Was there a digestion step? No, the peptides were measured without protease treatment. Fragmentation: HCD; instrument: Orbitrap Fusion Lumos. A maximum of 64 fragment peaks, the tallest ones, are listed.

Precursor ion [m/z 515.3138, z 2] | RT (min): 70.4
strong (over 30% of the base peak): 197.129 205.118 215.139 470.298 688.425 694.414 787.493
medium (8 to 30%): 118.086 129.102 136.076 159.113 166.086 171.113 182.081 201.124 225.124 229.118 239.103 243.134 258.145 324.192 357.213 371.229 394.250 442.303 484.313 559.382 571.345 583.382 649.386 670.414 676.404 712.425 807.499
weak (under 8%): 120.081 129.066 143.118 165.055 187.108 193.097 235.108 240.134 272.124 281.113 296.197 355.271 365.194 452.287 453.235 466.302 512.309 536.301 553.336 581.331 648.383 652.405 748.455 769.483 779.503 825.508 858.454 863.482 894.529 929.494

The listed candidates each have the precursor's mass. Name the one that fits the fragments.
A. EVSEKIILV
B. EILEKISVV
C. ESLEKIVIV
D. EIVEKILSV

Option: D; peptide: EIVEKILSV.

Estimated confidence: firm
Assignments: 118.086 y1, 187.108 y2-H2O, 201.124 int(LS), 205.118 y2, 215.139 a2, 225.124 b2-H2O, 229.118 int(VE), 240.134 int(EK-H2O), 243.134 b2, 258.145 int(EK), 324.192 b3-H2O, 355.271 int(KIL), 357.213 int(VEK), 371.229 int(EKI), 394.250 y7(2+), 442.303 int(KILS), 453.235 b4-H2O, 470.298 int(IVEK), 484.313 int(EKIL), 559.382 y5, 581.331 b5-H2O, 670.414 y6-H2O, 688.425 y6, 694.414 b6-H2O, 712.425 b6, 769.483 y7-H2O, 787.493 y7, 807.499 b7-H2O, 825.508 b7, 894.529 b8-H2O